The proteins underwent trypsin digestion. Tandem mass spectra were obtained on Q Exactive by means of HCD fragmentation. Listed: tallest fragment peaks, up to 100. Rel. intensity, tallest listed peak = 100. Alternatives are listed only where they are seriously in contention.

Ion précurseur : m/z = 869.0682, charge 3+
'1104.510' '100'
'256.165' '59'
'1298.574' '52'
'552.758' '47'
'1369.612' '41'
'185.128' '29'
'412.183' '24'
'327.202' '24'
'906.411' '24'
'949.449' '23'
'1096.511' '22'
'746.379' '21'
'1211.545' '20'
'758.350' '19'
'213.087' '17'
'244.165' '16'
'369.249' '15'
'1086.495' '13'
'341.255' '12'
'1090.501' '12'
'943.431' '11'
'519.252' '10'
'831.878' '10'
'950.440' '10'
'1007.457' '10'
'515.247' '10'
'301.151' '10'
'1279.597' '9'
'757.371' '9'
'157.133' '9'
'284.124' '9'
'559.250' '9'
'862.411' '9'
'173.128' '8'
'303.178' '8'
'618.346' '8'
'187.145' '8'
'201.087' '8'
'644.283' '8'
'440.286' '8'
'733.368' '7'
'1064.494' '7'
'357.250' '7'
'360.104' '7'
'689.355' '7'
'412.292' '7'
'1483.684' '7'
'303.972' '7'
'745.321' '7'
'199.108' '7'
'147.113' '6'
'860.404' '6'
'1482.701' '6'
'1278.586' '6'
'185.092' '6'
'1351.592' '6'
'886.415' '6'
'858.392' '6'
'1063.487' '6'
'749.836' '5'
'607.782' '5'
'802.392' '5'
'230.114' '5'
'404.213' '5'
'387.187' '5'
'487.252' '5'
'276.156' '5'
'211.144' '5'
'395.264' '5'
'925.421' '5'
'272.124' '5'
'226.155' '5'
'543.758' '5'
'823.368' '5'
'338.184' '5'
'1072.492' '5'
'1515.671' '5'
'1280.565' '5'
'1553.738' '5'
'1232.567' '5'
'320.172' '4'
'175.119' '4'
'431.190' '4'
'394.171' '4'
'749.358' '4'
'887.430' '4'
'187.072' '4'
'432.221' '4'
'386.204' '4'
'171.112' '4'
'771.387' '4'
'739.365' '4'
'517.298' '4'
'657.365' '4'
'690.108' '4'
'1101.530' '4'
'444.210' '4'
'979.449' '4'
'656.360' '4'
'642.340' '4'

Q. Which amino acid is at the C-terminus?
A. Arginine [R].

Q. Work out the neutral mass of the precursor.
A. First m/z − 1.00728, then × 3: 2604.183 Da.

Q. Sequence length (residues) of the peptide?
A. The peptide is 26 residues long.

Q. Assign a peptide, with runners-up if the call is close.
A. AEASGVELGEFPDAQPTC[Carbamidomethyl]GGLSEGAR (99%)

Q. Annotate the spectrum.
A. 175.119 (y1), 201.087 (b2), 272.124 (b3), 284.124 (internal PDA), 303.178 (y3), 387.187 (internal GLSE), 412.183 (internal PDAQ), 431.190 (internal GEFP), 432.221 (y4), 487.252 (a6), 515.247 (b6), 519.252 (y5), 543.758 (y11-H2O²⁺), 552.758 (y11²⁺), 607.782 (y12-H2O²⁺), 644.283 (b7), 689.355 (y7), 739.365 (b8-H2O), 746.379 (y8), 749.836 (y15-NH3²⁺), 757.371 (b8), 758.350 (y15²⁺), 823.368 (y16-NH3²⁺), 831.878 (y16²⁺), 906.411 (y9), 925.421 (b10-H2O), 943.431 (b10), 1007.457 (y10), 1072.492 (b11-H2O), 1086.495 (y11-H2O), 1090.501 (b11), 1104.510 (y11), 1232.567 (y12), 1483.684 (b15-H2O), 1515.671 (y15)
Likely co-fragmented peptide: LAALASDFSEDTLQEK (2+, m/z 869.43): 147.113 (y1), 185.128 (b2), 256.165 (b3), 276.156 (y2), 369.249 (b4), 404.213 (y3), 440.286 (b5), 517.298 (y4), 618.346 (y5), 733.368 (y6), 862.411 (y7), 949.449 (y8), 1096.511 (y9), 1211.545 (y10), 1298.574 (y11), 1369.612 (y12), 1482.701 (y13), 1553.738 (y14)